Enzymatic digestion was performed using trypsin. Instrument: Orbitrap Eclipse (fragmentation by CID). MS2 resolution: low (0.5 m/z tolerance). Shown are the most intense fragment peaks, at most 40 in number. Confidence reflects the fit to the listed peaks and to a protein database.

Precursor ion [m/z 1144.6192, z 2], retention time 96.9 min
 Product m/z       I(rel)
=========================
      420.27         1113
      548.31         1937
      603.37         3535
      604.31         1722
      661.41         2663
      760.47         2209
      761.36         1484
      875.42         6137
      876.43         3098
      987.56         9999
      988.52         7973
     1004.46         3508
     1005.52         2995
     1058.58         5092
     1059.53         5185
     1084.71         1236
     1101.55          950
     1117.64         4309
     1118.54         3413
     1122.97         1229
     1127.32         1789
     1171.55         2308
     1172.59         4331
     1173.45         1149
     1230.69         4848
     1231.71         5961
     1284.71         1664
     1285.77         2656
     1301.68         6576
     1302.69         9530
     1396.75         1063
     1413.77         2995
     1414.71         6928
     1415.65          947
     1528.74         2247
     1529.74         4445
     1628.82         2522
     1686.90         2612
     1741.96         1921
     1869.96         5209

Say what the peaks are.
987.56 (y9) | 988.52 (y9 M+1) | 1301.68 (b10) | 875.42 (b6) | 1058.58 (y10) | 1230.69 (b9) | 1117.64 (b8) | 603.37 (y5) | 1004.46 (b7) | 1118.54 (b8 M+1) | 876.43 (b6 M+1) | 1413.77 (y13) | 661.41 (b4) | 1171.55 (y11) | 1528.74 (y14) | 760.47 (b5) | 548.31 (b3) | 604.31 (y5 M+1) | 1284.71 (y12) | 420.27 (b1) | 1396.75 (y13-17)

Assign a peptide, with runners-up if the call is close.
{"(tmtpro)-DGALVDEILAPTADSVLER": 0.99}

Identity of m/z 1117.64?
m/z 1117.64 is b8: the first 8 residues (DGALVDEI), charge 1+.